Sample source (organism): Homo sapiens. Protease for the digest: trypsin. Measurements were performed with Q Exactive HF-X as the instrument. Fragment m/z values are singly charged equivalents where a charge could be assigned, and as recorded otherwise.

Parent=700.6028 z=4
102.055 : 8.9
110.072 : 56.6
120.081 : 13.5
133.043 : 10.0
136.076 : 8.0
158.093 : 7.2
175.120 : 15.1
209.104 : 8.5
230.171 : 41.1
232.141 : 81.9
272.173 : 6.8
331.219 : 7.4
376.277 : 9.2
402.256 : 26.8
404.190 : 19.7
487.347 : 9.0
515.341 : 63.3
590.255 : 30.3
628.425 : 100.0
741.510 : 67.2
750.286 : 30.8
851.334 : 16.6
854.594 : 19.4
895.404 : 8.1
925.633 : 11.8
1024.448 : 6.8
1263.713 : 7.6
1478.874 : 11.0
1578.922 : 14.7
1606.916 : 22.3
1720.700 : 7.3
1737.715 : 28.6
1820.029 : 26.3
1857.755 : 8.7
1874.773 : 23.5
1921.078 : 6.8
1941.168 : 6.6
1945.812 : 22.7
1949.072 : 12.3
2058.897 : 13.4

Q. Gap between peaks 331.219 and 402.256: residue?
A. The residue mass of alanine (A) is 71.037, which matches the gap of 71.037.

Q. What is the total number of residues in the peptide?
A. Residues: 24.

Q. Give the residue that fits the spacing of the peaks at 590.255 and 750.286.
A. It works out to 160.031, which fits cysteine (C) with carbamidomethylation (residue mass 160.031).

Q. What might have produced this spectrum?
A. (tmt)-TAILLLAHGSRDEVNETC(cam)GEGDGR (confidence 99%)

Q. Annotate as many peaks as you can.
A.
102.06	imm E
110.07	imm H
133.04	imm C(cam)
158.09	y1-NH3+
175.12	y1+
209.10	internal AH
230.17	intact tag
232.14	y2+
331.22	b1+
402.26	b2+
404.19	y4+
487.35	a3+
515.34	b3+
590.26	y6+
628.43	b4+
741.51	b5+
750.29	y7+
851.33	y8+
854.59	b6+
925.63	b7+
1578.92	a13+
1606.92	b13+
1720.70	y16-NH3+
1737.72	y16+
1820.03	b15+
1857.76	y17-NH3+
1874.77	y17+
1921.08	a16+
1945.81	y18+
1949.07	b16+
2058.90	y19+

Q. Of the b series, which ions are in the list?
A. b1, b2, b3, b4, b5, b6, b7, b13, b15 and b16.

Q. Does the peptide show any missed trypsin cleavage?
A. The number of missed sites is 1: after R11.

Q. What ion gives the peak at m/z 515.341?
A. At m/z 515.341: b3+, corresponding to the first 3 residues (TAI), charge 1+.

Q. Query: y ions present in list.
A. y1, y2, y4, y6, y7, y8, y16, y17, y18 and y19.